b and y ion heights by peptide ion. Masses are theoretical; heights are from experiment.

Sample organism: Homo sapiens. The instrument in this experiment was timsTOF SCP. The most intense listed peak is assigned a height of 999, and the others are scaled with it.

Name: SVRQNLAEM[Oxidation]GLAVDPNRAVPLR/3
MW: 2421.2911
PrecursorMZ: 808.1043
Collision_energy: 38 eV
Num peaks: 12
343.21 460 b3
385.26 453 y3
461.78 999 y8 2+
519.30 793 y9 2+
585.31 67 b5
604.35 753 y11 2+
643.83 573 b12 2+
750.88 946 b14 2+
769.43 413 b7
898.47 473 b8
1102.53 406 b10
1124.60 706 b21 2+

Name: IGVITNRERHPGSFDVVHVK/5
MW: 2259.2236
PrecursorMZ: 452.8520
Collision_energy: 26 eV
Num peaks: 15
246.18 811 y2
291.19 127 y5 2+
383.24 798 y3
422.24 999 y7 2+
482.31 825 y4
520.30 684 b9 2+
542.79 811 y10 2+
581.38 295 y5
588.83 691 b10 2+
696.40 463 y6
754.46 630 b7
840.43 369 b15 2+
843.47 490 y7
930.50 396 y8
987.53 724 y9

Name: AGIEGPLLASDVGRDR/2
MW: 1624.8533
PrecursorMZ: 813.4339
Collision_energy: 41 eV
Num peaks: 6
602.34 542 y5
638.35 592 b7
822.47 685 b9
875.43 999 y8
1024.53 557 b11
1255.68 64 y12

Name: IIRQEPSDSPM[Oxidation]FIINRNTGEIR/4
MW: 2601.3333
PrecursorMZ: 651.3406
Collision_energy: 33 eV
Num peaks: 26
288.20 696 y2
369.22 767 b6 2+
383.28 381 b3
417.25 651 y3
423.23 872 y7 2+
470.25 966 b8 2+
474.27 237 y4
480.25 480 y8 2+
513.76 568 b9 2+
536.80 519 y9 2+
562.29 524 b10 2+
575.31 480 y5
593.34 701 y10 2+
635.81 536 b11 2+
640.38 999 b5
666.87 403 y11 2+
740.39 657 y12 2+
788.92 800 y13 2+
824.46 326 b7
832.43 453 y14 2+
889.95 265 y15 2+
933.46 409 y16 2+
939.49 309 b8
981.99 579 y17 2+
1026.52 844 b9
1046.51 348 y18 2+

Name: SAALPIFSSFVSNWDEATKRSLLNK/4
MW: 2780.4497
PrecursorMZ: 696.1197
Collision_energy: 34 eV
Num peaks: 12
230.11 890 b3
343.20 688 b4
440.25 831 b5
553.33 504 b6
637.86 630 y11 2+
700.40 546 b7
730.90 873 y12 2+
831.43 621 y14 2+
880.97 999 y15 2+
954.50 907 y16 2+
998.02 714 y17 2+
1115.07 546 y19 2+

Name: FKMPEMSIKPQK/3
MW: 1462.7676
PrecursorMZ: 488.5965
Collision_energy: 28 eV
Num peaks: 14
372.22 598 y3
407.21 361 b3
426.19 322 b7 2+
480.76 999 y8 2+
500.32 690 y4
504.26 526 b4
594.81 835 y10 2+
595.31 532 b10 2+
613.40 434 y5
633.31 388 b5
658.86 644 y11 2+
700.44 447 y6
831.48 158 y7
1057.57 283 y9

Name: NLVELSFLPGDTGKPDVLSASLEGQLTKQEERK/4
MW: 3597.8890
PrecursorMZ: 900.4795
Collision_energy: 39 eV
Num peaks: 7
327.20 789 b3
456.25 725 b4
569.33 526 b5
656.36 379 b6
1064.57 999 y19 2+
1071.06 978 b21 2+
1342.20 946 y25 2+

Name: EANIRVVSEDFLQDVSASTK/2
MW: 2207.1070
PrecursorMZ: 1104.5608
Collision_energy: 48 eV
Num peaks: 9
335.19 659 y3
406.23 220 y4
493.26 99 y5
592.33 999 y6
707.36 648 y7
948.50 615 y9
998.53 593 b9
1095.57 922 y10
1113.55 571 b10

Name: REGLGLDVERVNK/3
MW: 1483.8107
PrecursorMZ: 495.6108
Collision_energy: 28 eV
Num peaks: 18
258.67 46 y4 2+
343.17 172 b3
371.20 748 b7 2+
372.72 543 y6 2+
430.24 548 y7 2+
456.26 558 b4
513.28 999 b5
516.33 297 y4
563.30 543 b10 2+
600.34 534 y11 2+
612.84 218 b11 2+
626.36 460 b6
645.37 655 y5
664.86 465 y12 2+
669.86 381 b12 2+
741.39 404 b7
744.44 325 y6
859.46 906 y7

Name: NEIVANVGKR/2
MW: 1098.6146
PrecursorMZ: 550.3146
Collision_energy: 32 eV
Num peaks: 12
244.09 299 b2
303.21 131 y2
357.18 559 b3
360.24 408 y3
456.25 186 b4
459.30 109 y4
527.28 97 b5
573.35 251 y5
644.38 569 y6
743.45 999 y7
856.54 510 y8
985.58 64 y9

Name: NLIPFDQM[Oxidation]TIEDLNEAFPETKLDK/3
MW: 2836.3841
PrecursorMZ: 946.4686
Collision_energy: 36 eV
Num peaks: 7
228.13 433 b2
341.22 999 b3
415.73 493 y7 2+
438.27 416 b4
700.37 424 b6
830.46 480 y7
1249.09 450 y21 2+

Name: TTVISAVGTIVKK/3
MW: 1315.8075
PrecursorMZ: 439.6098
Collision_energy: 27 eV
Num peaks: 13
203.10 798 b2
275.21 870 y2
374.28 620 y3
415.26 524 b4
451.79 894 y9 2+
487.36 435 y4
508.33 999 y10 2+
588.41 717 y5
645.43 959 y6
744.50 637 y7
815.53 362 y8
902.57 403 y9
1015.65 427 y10

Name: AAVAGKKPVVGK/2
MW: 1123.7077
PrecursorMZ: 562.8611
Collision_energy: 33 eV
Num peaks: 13
204.13 837 y2
242.15 714 b3
303.20 666 y3
499.32 552 y5
626.40 704 b7
627.42 999 y6
755.51 771 y7
812.54 438 y8
822.52 685 b9
883.57 856 y9
921.59 276 b10
978.61 419 b11
982.64 657 y10

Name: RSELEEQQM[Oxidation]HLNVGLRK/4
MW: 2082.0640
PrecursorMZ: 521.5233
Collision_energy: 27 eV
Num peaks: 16
303.21 371 y2
373.18 292 b3
400.26 385 y7 2+
416.30 601 y3
468.79 367 y8 2+
473.32 305 y4
486.27 999 b4
500.74 513 b8 2+
542.31 349 y9 2+
606.34 495 y10 2+
615.31 495 b5
670.37 623 y11 2+
686.43 195 y6
744.35 486 b6
834.39 190 b14 2+
936.57 345 y8